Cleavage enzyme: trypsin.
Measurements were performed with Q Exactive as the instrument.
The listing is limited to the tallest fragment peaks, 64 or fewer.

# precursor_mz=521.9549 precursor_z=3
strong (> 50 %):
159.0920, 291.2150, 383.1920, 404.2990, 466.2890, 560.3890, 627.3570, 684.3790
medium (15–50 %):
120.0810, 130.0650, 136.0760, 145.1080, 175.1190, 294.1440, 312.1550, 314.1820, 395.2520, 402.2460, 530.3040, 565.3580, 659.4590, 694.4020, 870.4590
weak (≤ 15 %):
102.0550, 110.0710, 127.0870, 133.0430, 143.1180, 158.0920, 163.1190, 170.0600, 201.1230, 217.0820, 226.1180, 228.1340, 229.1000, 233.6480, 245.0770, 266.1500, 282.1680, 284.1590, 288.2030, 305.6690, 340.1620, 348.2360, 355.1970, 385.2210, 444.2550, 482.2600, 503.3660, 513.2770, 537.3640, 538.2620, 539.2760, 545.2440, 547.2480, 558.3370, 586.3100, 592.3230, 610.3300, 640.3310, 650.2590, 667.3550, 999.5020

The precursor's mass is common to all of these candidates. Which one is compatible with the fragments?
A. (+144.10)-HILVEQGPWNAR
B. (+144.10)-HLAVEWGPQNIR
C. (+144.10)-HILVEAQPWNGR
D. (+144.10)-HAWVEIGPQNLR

The answer is B. b and y ions matched: 3 for A, 15 for B, 3 for C and 9 for D.

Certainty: 0.99
Matched peaks:
mz,ion
102.0550,imm E
110.0710,imm H
145.1080,intact tag
158.0920,y1-NH3
159.0920,imm W
175.1190,y1
226.1180,internal PQ
228.1340,internal NI
233.6480,b3++
282.1680,b1
288.2030,y2
305.6690,y5-NH3++
314.1820,y5++
340.1620,internal PQN
385.2210,y3-NH3
395.2520,b2
402.2460,y3
466.2890,b3
513.2770,y4-NH3
530.3040,y4
537.3640,a4
565.3580,b4
610.3300,y5-NH3
627.3570,y5
667.3550,y6-NH3
684.3790,y6
694.4020,b5
870.4590,y7
999.5020,y8